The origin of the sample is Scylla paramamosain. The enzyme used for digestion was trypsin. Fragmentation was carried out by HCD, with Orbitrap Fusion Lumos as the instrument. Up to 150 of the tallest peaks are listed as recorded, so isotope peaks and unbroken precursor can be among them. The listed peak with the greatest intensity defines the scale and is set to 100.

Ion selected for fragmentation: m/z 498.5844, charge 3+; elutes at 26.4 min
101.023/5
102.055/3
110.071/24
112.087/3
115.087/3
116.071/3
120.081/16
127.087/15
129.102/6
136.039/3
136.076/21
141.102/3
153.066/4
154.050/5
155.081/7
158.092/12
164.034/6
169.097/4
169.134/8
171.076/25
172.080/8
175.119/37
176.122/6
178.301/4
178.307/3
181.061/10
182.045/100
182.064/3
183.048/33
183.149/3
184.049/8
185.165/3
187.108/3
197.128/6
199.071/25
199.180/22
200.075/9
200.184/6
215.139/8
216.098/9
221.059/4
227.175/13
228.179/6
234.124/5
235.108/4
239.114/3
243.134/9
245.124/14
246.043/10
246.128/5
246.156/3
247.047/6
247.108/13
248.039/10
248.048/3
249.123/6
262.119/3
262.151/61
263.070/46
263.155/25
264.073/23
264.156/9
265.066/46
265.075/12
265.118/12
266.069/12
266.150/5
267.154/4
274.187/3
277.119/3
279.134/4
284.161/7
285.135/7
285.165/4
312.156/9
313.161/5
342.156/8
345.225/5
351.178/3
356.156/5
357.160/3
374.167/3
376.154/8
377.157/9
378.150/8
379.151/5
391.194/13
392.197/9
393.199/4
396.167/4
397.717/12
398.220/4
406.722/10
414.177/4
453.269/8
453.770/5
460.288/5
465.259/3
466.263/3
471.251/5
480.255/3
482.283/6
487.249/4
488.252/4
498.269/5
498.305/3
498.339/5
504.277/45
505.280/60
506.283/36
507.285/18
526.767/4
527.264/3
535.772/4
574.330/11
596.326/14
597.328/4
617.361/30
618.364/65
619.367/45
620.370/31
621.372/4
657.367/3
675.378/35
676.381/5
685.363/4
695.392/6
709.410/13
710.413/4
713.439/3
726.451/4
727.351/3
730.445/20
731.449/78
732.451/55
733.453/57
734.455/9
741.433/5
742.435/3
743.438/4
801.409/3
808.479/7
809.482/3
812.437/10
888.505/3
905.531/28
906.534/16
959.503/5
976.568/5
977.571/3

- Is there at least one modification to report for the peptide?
  Negative.

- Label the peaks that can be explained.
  [(102.055, "a1"), (110.071, "immonium H"), (112.087, "immonium R-NH3"), (120.081, "immonium F"), (136.076, "immonium Y"), (158.092, "y1-NH3"), (175.119, "y1"), (176.122, "y1 isotope"), (265.118, "a2"), (274.187, "y2"), (397.717, "y7-H2O++"), (398.220, "y7-H2O++ isotope"), (406.722, "y7++"), (460.288, "y4"), (471.251, "y8-H2O++"), (480.255, "y8++"), (535.772, "y9-H2O++"), (574.330, "y5"), (657.367, "y6-H2O"), (675.378, "y6"), (676.381, "y6 isotope"), (812.437, "y7"), (959.503, "y8")]

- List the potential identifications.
  EYIEFHTNSVVR (confidence 98%)

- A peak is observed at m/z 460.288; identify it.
  For m/z 460.288, the assignment is y4: the last 4 residues (SVVR), charge 1+.

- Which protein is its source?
  Protein sleepless (O3P69_015142, A0AAW0T3T5), residues 68 to 79.

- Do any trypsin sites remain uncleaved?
  There are none.